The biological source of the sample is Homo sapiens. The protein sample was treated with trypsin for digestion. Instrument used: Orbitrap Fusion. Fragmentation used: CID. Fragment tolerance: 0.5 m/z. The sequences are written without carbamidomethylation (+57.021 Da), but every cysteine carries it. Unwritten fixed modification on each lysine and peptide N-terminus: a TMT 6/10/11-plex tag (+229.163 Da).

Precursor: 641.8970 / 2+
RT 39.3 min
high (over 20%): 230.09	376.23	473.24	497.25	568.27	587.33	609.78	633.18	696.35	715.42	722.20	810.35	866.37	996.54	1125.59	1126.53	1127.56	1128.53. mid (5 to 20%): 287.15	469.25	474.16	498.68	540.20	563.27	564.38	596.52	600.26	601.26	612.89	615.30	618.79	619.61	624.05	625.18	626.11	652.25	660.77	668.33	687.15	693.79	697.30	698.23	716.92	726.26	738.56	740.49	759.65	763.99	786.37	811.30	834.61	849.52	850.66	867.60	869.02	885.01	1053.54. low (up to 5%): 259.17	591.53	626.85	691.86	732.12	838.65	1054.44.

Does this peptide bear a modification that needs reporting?
Nope.

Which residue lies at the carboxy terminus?
It is lysine (K).

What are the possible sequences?
GPLAQNPK
Assignment confidence: 99%

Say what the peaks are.
259.17 (a1); 287.15 (b1); 376.23 (y1); 469.25 (a3); 473.24 (y2); 474.16 (y2 isotope); 497.25 (b3); 498.68 (y7++); 568.27 (b4); 587.33 (y3); 633.18 (precursor-H2O++); 668.33 (a5); 696.35 (b5); 697.30 (b5 isotope); 715.42 (y4); 786.37 (y5); 810.35 (b6); 811.30 (b6 isotope); 996.54 (y7)

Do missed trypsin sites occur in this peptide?
Zero missed sites.

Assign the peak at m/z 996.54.
Peak at m/z 996.54, assigned y7: the last 7 residues (PLAQNPK), charge 1+.

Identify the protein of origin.
Adhesion G protein-coupled receptor A2 (ADGRA2, Q96PE1), residues 952 to 959.